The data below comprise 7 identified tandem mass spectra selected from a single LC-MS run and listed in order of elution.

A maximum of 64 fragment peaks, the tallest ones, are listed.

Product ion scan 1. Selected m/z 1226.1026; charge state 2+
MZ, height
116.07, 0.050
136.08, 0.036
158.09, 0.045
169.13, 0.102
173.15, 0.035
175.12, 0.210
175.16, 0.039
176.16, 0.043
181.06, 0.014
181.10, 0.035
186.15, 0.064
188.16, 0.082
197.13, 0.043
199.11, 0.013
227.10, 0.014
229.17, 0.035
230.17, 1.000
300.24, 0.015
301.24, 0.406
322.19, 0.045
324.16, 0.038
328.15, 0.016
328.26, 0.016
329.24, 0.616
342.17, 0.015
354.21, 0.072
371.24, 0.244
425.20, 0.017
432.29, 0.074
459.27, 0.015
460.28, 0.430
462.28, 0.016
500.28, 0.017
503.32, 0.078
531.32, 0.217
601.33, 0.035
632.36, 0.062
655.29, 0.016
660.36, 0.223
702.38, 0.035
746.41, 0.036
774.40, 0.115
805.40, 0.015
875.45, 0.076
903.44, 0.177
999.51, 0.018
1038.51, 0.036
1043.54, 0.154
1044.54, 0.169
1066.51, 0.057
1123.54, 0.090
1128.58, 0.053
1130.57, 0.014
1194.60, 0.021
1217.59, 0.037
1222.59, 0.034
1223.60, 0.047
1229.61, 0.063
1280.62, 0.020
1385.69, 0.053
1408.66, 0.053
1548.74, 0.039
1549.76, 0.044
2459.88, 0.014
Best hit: [TMT6plex]-VMAENEYGVGEPTE[Methyl]TTEPVR
How sure: probable, 85%
Molecular formula: C102[13C]4H168N25[15N]O38S; Theoretical neutral mass: 2450.1838 Da
Marked peaks: [(136.08, "immonium Y"), (158.09, "y1-NH3+"), (169.13, "internal PV-CO"), (175.12, "y1+"), (181.10, "internal PT-H2O"), (197.13, "internal PV"), (199.11, "internal PT"), (227.10, "internal EP"), (230.17, "tag ion"), (301.24, "a1+"), (324.16, "internal PTE[Methyl]-H2O"), (328.15, "internal EPT"), (329.24, "b1+"), (342.17, "internal PTE[Methyl]"), (354.21, "y3-NH3+"), (371.24, "y3+"), (432.29, "a2+"), (460.28, "b2+"), (500.28, "y4+"), (503.32, "a3+"), (531.32, "b3+"), (601.33, "y5+"), (632.36, "a4+"), (660.36, "b4+"), (702.38, "y6+"), (746.41, "a5+"), (774.40, "b5+"), (875.45, "a6+"), (903.44, "b6+"), (1038.51, "a7+"), (1043.54, "y9+"), (1044.54, "y9+ iso1"), (1066.51, "b7+"), (1123.54, "b8+"), (1194.60, "a9+"), (1217.59, "prec-NH3++"), (1222.59, "b9+"), (1223.60, "b9+ iso1"), (1229.61, "y11+"), (1385.69, "y13+"), (1408.66, "b11+"), (1548.74, "y14+"), (1549.76, "y14+ iso1")]

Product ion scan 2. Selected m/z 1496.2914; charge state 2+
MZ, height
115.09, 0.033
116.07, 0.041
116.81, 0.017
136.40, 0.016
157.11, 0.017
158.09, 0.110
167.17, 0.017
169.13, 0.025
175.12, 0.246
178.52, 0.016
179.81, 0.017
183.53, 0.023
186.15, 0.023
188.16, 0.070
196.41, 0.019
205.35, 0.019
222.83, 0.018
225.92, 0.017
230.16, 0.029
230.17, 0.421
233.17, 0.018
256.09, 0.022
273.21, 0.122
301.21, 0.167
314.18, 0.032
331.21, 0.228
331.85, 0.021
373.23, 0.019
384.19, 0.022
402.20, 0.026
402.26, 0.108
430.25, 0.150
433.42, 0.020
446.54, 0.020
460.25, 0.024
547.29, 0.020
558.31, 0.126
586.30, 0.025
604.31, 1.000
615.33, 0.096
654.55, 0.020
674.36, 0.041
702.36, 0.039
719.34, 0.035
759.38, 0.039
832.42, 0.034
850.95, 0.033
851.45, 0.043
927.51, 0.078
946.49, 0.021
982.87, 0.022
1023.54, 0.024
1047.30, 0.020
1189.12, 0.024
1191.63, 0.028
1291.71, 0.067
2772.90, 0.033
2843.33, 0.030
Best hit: [TMT6plex]-AEQGSGPVSGEK[TMT6plex]DVVFLIDGSEGVR via the M+1 peak
How sure: probable, 90%
Molecular formula: C124[13C]8H214N32[15N]2O44; Theoretical neutral mass: 2989.5762 Da
Marked peaks: [(157.11, "y1-H2O+"), (158.09, "y1-NH3+"), (175.12, "y1+"), (230.17, "tag ion"), (273.21, "a1+"), (301.21, "b1+"), (314.18, "y3-NH3+"), (331.21, "y3+"), (402.26, "a2+"), (430.25, "b2+"), (460.25, "y4+"), (547.29, "y5+"), (558.31, "b3+"), (586.30, "y6-H2O+"), (604.31, "y6+"), (615.33, "b4+"), (702.36, "b5+"), (719.34, "y7+"), (759.38, "b6+"), (832.42, "y8+"), (850.95, "b13++"), (851.45, "b13++ iso1"), (1023.54, "b16++"), (1191.63, "y11+")]

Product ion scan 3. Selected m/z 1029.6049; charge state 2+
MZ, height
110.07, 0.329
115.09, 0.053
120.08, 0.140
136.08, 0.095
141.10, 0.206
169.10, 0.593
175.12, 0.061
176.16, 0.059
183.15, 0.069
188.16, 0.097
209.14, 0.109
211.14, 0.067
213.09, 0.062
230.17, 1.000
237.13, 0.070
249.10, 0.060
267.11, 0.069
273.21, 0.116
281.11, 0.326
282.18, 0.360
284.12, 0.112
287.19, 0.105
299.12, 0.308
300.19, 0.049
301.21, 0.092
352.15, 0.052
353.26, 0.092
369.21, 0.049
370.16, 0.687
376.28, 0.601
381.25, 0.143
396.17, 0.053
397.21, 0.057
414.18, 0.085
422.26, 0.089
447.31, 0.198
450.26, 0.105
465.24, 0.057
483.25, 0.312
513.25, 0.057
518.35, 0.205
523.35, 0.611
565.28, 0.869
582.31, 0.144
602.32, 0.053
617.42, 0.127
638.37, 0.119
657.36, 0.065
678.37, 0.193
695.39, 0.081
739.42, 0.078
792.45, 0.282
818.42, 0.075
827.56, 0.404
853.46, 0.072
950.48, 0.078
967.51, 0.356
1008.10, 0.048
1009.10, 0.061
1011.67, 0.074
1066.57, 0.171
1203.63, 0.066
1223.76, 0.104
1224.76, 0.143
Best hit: [TMT6plex]-GYDLRPDAIPIVAAK[TMT6plex] via the M+1 peak
How sure: probable, 90%
Molecular formula: C89[13C]8H159N21[15N]2O25; Theoretical neutral mass: 2056.2087 Da
Marked peaks: [(136.08, "immonium Y"), (230.17, "tag ion"), (282.18, "internal AIP"), (284.12, "internal PDA"), (287.19, "b1+"), (376.28, "y1+"), (381.25, "internal PIVA"), (397.21, "internal PDAI"), (422.26, "a2+"), (447.31, "y2+"), (450.26, "b2+"), (518.35, "y3+"), (565.28, "b3+"), (617.42, "y4+"), (678.37, "b4+"), (827.56, "y6+"), (1011.67, "y8+"), (1223.76, "y10+"), (1224.76, "y10+ iso1")]

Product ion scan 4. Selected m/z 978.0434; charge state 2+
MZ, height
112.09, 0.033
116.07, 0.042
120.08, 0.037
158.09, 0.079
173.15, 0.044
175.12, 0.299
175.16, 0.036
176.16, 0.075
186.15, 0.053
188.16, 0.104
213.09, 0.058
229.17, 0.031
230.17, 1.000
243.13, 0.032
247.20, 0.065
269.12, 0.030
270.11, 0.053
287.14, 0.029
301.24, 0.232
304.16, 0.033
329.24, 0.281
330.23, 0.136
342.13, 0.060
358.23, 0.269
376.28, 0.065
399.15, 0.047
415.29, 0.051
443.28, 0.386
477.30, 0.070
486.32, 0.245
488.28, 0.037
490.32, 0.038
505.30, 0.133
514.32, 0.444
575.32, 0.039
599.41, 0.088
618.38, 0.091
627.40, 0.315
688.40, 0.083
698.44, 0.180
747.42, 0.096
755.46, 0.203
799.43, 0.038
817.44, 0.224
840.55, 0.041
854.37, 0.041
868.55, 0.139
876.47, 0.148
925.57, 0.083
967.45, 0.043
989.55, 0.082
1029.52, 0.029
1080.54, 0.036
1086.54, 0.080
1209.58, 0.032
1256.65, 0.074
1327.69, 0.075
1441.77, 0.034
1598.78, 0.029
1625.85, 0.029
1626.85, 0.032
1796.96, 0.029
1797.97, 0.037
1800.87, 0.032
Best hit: [TMT6plex]-VNALAGLGPDELSALER via the M+1 peak
How sure: confident, 99%
Molecular formula: C82[13C]4H145N22[15N]O28; Theoretical neutral mass: 1953.0734 Da
Marked peaks: [(112.09, "immonium R-NH3"), (158.09, "y1-NH3+"), (175.12, "y1+"), (213.09, "internal PD"), (230.17, "tag ion"), (243.13, "internal EL"), (270.11, "internal GPD"), (287.14, "y2-NH3+"), (301.24, "a1+"), (304.16, "y2+"), (329.24, "b1+"), (342.13, "internal PDE"), (399.15, "internal GPDE"), (415.29, "a2+"), (443.28, "b2+"), (486.32, "a3+"), (488.28, "y4+"), (514.32, "b3+"), (575.32, "y5+"), (599.41, "a4+"), (627.40, "b4+"), (688.40, "y6+"), (698.44, "b5+"), (755.46, "b6+"), (799.43, "y7-H2O+"), (817.44, "y7+"), (840.55, "a7+"), (868.55, "b7+"), (925.57, "b8+"), (1029.52, "y9+"), (1086.54, "y10+"), (1256.65, "y12+"), (1327.69, "y13+"), (1625.85, "y16+"), (1626.85, "y16+ iso1")]

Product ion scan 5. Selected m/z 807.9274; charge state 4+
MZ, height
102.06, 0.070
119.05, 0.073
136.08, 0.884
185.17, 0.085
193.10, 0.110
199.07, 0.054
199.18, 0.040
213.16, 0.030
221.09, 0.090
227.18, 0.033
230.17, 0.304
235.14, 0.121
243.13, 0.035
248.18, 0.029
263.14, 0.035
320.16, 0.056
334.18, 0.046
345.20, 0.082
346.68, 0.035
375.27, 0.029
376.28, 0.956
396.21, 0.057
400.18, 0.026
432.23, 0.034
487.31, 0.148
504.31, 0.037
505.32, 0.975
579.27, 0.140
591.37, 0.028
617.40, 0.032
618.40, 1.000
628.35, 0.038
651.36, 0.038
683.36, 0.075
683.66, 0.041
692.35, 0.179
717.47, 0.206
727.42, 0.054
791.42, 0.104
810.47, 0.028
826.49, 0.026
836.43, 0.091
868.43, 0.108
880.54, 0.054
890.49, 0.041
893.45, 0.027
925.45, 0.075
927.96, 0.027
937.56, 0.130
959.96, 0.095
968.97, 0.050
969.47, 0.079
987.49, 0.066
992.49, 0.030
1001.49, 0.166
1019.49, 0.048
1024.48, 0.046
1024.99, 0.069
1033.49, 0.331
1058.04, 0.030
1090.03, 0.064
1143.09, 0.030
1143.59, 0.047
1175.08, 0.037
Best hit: [TMT6plex]-DSM[Oxidation]IVVW[Trp->Kynurenin]ERPASDGGSEILGYVLEK[TMT6plex]
How sure: probable, 85%
Molecular formula: C137[13C]8H232N32[15N]2O46S; Theoretical neutral mass: 3227.6790 Da
Marked peaks: [(102.06, "immonium E"), (136.08, "immonium Y"), (185.17, "internal IV-CO"), (193.10, "internal GY-CO"), (199.18, "internal IL-CO"), (213.16, "internal IV"), (221.09, "internal GY"), (227.18, "internal IL"), (230.17, "tag ion"), (235.14, "internal YV-CO"), (243.13, "internal EI"), (263.14, "internal YV"), (320.16, "internal GYV"), (334.18, "internal LGY"), (345.20, "b1+"), (376.28, "y1+"), (432.23, "b2+"), (487.31, "y2-H2O+"), (505.32, "y2+"), (579.27, "b3+"), (618.40, "y3+"), (628.35, "b4-CH4SO+"), (683.36, "b9++"), (692.35, "b4+"), (717.47, "y4+"), (727.42, "b5-CH4SO+"), (791.42, "b5+"), (826.49, "b6-CH4SO+"), (868.43, "b13++"), (880.54, "y5+"), (890.49, "b6+"), (925.45, "b15++"), (937.56, "y6+"), (959.96, "b16-H2O++"), (968.97, "b16++"), (969.47, "b16++ iso1"), (1024.48, "b17-H2O++"), (1024.99, "b17-H2O++ iso1"), (1033.49, "b17++"), (1090.03, "b18++"), (1175.08, "b20++")]

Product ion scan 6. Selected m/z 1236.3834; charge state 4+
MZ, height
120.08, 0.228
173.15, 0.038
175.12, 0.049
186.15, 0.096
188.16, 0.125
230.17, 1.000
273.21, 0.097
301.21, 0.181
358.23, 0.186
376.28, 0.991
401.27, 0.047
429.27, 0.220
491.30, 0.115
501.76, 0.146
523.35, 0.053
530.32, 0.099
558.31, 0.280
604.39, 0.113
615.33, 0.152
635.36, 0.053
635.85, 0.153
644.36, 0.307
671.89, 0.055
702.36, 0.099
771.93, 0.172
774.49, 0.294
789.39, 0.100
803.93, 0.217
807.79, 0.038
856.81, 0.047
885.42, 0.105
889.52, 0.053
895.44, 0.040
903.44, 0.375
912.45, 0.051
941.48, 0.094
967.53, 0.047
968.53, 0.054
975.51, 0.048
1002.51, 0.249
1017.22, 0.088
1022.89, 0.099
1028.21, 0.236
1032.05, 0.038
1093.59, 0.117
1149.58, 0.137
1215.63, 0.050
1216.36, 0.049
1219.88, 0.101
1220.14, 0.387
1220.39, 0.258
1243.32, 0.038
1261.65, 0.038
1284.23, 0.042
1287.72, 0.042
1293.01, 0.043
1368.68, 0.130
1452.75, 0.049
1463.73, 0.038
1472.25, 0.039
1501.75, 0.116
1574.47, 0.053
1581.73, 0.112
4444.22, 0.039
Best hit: [TMT6plex]-AGAEGSSNVFSM[Oxidation]FDQTQIQEFK[TMT6plex]EAFTVIDQNRDGIIDK[TMT6plex] via the M+3 peak
How sure: probable, 85%
Other candidates: [TMT6plex]-AGAEGSSNVFSM[Oxidation]FDQ[Deamidated]TQIQEFK[TMT6plex]EAFTVIDQNRDGIIDK[TMT6plex] via the M+2 peak (unlikely, 5%)
The 1 Da shift has two readings: isotope or deamidation.
Molecular formula: C208[13C]12H343N52[15N]3O71S; Theoretical neutral mass: 4938.4954 Da
Marked peaks under the best match: [(120.08, "immonium F"), (230.17, "tag ion"), (273.21, "a1+"), (301.21, "b1+"), (358.23, "b2+"), (376.28, "y1+"), (401.27, "a3+"), (429.27, "b3+"), (491.30, "y2+"), (530.32, "a4+"), (558.31, "b4+"), (604.39, "y3+"), (615.33, "b5+"), (635.36, "y9-H2O++"), (635.85, "y9-NH3++"), (644.36, "y9++"), (702.36, "b6+"), (774.49, "y5+"), (789.39, "b7+"), (885.42, "b8-H2O+"), (889.52, "y6+"), (903.44, "b8+"), (967.53, "y15++"), (1002.51, "b9+"), (1032.05, "y16++"), (1149.58, "b10+"), (1284.23, "y18++"), (1287.72, "y9+")]

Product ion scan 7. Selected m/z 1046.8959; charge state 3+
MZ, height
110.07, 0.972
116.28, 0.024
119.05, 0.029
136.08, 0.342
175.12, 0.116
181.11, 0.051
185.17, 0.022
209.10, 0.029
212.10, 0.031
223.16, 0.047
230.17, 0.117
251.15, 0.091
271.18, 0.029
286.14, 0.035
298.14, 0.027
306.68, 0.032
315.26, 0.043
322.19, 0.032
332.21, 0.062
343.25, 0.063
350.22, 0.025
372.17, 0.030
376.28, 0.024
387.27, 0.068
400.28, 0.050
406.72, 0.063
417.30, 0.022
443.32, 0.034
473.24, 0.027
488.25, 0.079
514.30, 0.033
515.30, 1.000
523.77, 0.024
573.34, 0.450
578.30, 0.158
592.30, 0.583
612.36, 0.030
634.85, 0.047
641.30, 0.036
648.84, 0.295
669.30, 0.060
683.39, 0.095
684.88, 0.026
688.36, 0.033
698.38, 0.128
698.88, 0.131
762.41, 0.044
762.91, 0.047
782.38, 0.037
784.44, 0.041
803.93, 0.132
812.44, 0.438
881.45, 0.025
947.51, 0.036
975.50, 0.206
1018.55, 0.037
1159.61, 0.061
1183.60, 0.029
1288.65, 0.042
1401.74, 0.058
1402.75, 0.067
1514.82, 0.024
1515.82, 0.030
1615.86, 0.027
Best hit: [TMT6plex]-LGDPAEYAHLVQTIIENPFLN[Deamidated]GEVIR
How sure: confident, 99%
Molecular formula: C140[13C]4H225N34[15N]O43; Theoretical neutral mass: 3137.6600 Da
Marked peaks: [(110.07, "immonium H"), (136.08, "immonium Y"), (175.12, "y1+"), (181.11, "internal AH-CO"), (209.10, "internal AH"), (212.10, "internal NP"), (223.16, "internal HL-CO"), (230.17, "tag ion"), (251.15, "internal HL"), (271.18, "y2-NH3+"), (286.14, "internal LN[Deamidated]G"), (298.14, "internal PAE"), (315.26, "a1+"), (322.19, "internal AHL"), (343.25, "b1+"), (350.22, "internal HLV"), (372.17, "internal YAH"), (387.27, "y3+"), (400.28, "b2+"), (473.24, "internal PFLN[Deamidated]"), (515.30, "b3+"), (573.34, "y5+"), (592.30, "b9++"), (612.36, "b4+"), (648.84, "b10++"), (669.30, "internal PAEYAH"), (683.39, "b5+"), (688.36, "y6+"), (698.38, "b11++"), (698.88, "b11++ iso1"), (762.41, "b12++"), (762.91, "b12++ iso1"), (784.44, "a6+"), (803.93, "b13-H2O++"), (812.44, "b6+"), (947.51, "a7+"), (975.50, "b7+"), (1159.61, "y10+"), (1183.60, "b9+"), (1288.65, "y11+"), (1401.74, "y12+"), (1402.75, "y12+ iso1"), (1514.82, "y13+"), (1515.82, "y13+ iso1"), (1615.86, "y14+")]

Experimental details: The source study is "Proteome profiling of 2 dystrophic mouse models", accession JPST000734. Organism: Mus musculus. Sample conditions: strain: C57BL/6 background; material: tibialis anterior muscle; health: mixed: healthy and Duchenne muscular dystrophy models; multiplexed genotypes: wild type, mdx, mdx52 (3 mice each); fraction: IEF fraction 25. The peptides result from digestion with trypsin. Note that the data were acquired on Q Exactive with HCD fragmentation.